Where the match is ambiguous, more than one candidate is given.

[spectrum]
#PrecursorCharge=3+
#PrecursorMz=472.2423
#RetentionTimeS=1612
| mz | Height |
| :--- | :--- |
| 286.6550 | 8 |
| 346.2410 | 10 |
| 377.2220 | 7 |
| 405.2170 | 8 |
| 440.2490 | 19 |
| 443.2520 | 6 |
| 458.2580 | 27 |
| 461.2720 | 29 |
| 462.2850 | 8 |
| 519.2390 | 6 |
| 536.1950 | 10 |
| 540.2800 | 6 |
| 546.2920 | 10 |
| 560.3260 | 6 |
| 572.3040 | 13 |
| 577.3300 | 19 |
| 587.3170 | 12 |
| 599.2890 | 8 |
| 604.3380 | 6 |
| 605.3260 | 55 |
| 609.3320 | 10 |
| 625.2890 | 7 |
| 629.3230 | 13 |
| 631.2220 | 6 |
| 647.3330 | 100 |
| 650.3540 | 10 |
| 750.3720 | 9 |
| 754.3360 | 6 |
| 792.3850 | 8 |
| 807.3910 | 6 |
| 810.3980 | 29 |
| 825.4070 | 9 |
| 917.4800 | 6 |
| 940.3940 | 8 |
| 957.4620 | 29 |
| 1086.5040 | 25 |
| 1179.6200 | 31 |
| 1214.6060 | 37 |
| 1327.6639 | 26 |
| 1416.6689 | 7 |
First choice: SLKEFYGEDAKK
Estimated confidence: 0.99
Chemical formula: C64H99N15O21
Explained intensity: 76%
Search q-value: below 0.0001
Source protein: Aldehyde dehydrogenase, dimeric NADP-preferring (ALDH3A1, P30838)
Protein positions: 267-278
Fragment assignments:
- y5-18^2+, 286.6550
- y3, 346.2410
- b4-18, 440.2490
- y4-18, 443.2520
- b4, 458.2580
- y4, 461.2720
- y5-18, 572.3040
- a5, 577.3300
- b5-18, 587.3170
- y10-17^2+, 599.2890
- b5, 605.3260
- y6-18, 629.3230
- y6, 647.3330
- b6-18, 750.3720
- y7-18, 792.3850
- b7-18, 807.3910
- y7, 810.3980
- b7, 825.4070
- y8, 957.4620
- y9, 1086.5040
- y10, 1214.6060
- y11, 1327.6639

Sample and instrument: Origin (species): Homo sapiens. Conditions of this sample: material: esophageal biopsy. The enzyme used for digestion was trypsin. The instrument was timsTOF Pro 2.